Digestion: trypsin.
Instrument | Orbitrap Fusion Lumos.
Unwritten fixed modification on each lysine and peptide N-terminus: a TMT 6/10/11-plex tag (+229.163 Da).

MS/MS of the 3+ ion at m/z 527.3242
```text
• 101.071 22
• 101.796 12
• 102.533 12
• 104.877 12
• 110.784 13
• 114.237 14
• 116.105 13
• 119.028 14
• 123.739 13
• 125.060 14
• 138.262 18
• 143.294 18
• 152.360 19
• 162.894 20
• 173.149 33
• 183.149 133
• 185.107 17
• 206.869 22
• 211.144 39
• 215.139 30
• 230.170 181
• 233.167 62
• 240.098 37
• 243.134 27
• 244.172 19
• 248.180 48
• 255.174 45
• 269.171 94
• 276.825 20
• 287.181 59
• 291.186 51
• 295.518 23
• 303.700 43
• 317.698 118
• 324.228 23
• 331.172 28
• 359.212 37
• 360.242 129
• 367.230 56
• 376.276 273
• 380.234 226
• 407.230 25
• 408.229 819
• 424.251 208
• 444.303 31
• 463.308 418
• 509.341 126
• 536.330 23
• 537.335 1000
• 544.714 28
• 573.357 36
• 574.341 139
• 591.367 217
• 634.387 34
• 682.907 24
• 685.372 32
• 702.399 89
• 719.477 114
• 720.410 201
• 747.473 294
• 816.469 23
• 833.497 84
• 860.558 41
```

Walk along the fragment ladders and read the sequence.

From precursor m/z 527.3242 and charge 3+, the neutral mass comes to 1578.951 Da.

The y-ion series, read from the C-terminus, with a start of 19.018 (water plus a proton):
y1 376.276: +357.258 = K(+229.16)
y2 463.308: +87.032 = S
y3 591.367: +128.059 = Q
y4 720.410: +129.043 = E
y5 833.497: +113.087 = L/I
Difference between MH+ and the last y ion: 746.46 = unidentified residues

Take a proton (1.007) as the start and read the b series from the N-terminus:
b1 367.230: +366.223 = H with the terminal +229.16
b2 424.251: +57.021 = G
b3 537.335: +113.084 = L/I
b4 634.387: +97.052 = P
b5 747.473: +113.086 = L/I
b6 860.558: +113.085 = L/I

The peptide in the match is HGLPILEQSK, at 1578.950 Da by calculation. The ladders do not distinguish L from I.

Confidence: 0.99
Ions assigned:
  376.276 y1
  463.308 y2
  591.367 y3
  720.410 y4
  833.497 y5
  367.230 b1
  424.251 b2
  537.335 b3
  269.171 b3^2+
  634.387 b4
  317.698 b4^2+
  747.473 b5
  860.558 b6
  573.357 y3-H2O
  574.341 y3-NH3
  287.181 y3-H2O^2+
  702.399 y4-H2O
  816.469 y5-NH3
  509.341 a3
  719.477 a5
  183.149 internal LP-CO
  211.144 internal LP
  215.139 internal LE-CO
  243.134 internal LE
  324.228 internal LPI
  101.071 imm. Q
  230.170 intact tag